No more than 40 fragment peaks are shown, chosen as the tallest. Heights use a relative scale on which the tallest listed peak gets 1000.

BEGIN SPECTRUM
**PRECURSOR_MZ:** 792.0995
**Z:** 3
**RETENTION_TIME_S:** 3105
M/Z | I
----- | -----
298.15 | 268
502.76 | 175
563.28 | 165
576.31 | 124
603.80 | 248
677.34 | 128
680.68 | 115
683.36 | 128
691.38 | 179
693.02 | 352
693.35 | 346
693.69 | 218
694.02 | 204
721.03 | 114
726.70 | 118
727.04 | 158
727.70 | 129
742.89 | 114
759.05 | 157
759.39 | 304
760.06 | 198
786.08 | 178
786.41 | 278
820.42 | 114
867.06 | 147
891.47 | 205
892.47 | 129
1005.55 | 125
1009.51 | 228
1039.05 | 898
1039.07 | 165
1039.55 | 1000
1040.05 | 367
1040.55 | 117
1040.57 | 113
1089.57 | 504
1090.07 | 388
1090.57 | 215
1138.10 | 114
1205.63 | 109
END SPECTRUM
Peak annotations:
| m/z | ion |
|---|---|
| 1039.55 | y19++ |
| 1089.57 | y20++ |
| 693.02 | y19+++ |
| 759.39 | y21+++ |
| 786.41 | parent-H2O+++ |
| 298.15 | b3 |
| 1009.51 | b10 |
| 891.47 | y8 |
| 691.38 | y6 |
| 502.76 | y9++ |
| 563.28 | y5 |
| 727.04 | y20+++ |
| 892.47 | y8 M+1 |
| 683.36 | y12++ |
| 1005.55 | b19-H2O++ |
| 576.31 | y10++ |
| 742.89 | b14++ |
| 820.42 | y7 |
| 1138.10 | y21++ |
| 1205.63 | b12-H2O |
Match: VPTPDVSVVDLTFLAEKDTSIK
ID confidence: 90%
PTMs: none
Chemical formula: C107H176N24O36
Explained intensity: 51%
Protein: Glyceraldehyde-3-phosphate dehydrogenase (gapC, Q43311)
Measured neutral mass: 2373.277 Da

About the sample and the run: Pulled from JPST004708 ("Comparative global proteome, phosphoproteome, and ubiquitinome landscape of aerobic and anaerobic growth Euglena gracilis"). Species of origin: Euglena gracilis. Conditions of this sample: strain: NIES-48; material: cells; treatment: aerobic; medium: nitrogen-free modified Cramer-Myers medium pH 3.5; extract: K-epsilon-GG ubiquitin remnant peptide enrichment; method: timsTOF HT, 60 min gradient, DDA. Digest: trypsin. Fragment tolerance: 0.5 m/z.